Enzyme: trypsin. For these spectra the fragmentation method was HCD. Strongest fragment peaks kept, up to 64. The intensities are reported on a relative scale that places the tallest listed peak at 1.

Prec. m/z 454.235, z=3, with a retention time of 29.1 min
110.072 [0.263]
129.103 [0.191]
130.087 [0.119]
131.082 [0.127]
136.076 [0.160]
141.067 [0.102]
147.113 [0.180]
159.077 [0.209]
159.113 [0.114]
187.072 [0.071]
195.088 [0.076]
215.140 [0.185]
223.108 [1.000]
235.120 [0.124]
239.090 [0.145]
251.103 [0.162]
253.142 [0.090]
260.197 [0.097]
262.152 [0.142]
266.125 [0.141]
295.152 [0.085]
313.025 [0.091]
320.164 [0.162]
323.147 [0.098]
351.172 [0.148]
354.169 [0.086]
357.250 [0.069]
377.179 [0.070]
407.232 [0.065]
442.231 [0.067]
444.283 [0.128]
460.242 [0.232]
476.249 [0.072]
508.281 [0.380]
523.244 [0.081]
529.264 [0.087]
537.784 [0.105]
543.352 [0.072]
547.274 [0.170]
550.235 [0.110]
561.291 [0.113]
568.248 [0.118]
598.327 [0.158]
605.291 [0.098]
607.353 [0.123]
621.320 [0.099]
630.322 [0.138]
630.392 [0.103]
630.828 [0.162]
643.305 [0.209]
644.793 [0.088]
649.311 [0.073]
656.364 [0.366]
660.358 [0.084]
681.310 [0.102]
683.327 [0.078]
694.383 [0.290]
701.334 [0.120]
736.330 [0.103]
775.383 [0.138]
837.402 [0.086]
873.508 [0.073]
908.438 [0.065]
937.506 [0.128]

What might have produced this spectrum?
TGAGHGSVSVTM[+15.9949]IK [99%]

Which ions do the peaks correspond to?
110.07 (H immonium), 129.10 (y1-18), 130.09 (y1-17), 131.08 (a2), 141.07 (b2-18), 147.11 (y1), 159.08 (b2), 260.20 (y2), 266.13 (int. AGH), 323.15 (int. GAGH), 407.23 (y3), 444.28 (y4-64), 508.28 (y4), 537.78 (y10^2+), 543.35 (y5-64), 550.24 (b7-18), 568.25 (b7), 598.33 (y13-64^2+), 607.35 (y5), 621.32 (y13-18^2+), 630.32 (y13^2+), 630.83 (y13^2+ isotope), 649.31 (b8-18), 694.38 (y6), 873.51 (y9-64), 937.51 (y9)

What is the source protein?
Spindlin-3 (SPIN3, Q5JUX0), residues 16 to 29.

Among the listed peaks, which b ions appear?
b2 and b7.